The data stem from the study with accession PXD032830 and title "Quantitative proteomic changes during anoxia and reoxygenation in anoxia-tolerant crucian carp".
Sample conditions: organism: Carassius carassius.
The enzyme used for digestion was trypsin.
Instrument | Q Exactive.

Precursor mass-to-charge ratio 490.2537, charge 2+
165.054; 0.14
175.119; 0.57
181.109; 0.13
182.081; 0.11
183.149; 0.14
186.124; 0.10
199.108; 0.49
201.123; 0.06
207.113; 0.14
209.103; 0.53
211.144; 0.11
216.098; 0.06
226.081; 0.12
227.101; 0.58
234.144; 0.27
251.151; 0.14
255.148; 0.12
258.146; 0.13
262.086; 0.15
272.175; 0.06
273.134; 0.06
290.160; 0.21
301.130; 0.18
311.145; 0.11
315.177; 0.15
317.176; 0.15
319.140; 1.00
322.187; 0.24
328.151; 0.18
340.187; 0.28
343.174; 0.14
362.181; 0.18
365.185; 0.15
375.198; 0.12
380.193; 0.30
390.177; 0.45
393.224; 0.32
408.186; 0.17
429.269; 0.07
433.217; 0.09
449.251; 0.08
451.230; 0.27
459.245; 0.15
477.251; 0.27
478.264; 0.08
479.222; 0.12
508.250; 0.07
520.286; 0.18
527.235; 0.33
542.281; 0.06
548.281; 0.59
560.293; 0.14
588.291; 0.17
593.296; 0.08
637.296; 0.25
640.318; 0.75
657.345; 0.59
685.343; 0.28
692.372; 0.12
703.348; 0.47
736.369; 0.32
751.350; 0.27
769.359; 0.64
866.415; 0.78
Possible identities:
1) LPEHLSHF, probability 95%
Calculated monoisotopic mass: 978.4923 Da; Mass error: +0.5 ppm; Explained intensity: 25%; Bond coverage: 4 of 7; Precursor neutral mass: 978.493 Da; Specificity: one end was not made by the enzyme
Fragment assignments: 390.177 y3 +SHF | 640.318 y5 +HL | 769.359 y6 +E | 866.415 y7 +P | 211.144 b2 +LP | 340.187 b3 +E | 751.350 y6-H2O | 183.149 a2 | 362.181 int EHL-H2O | 380.193 int EHL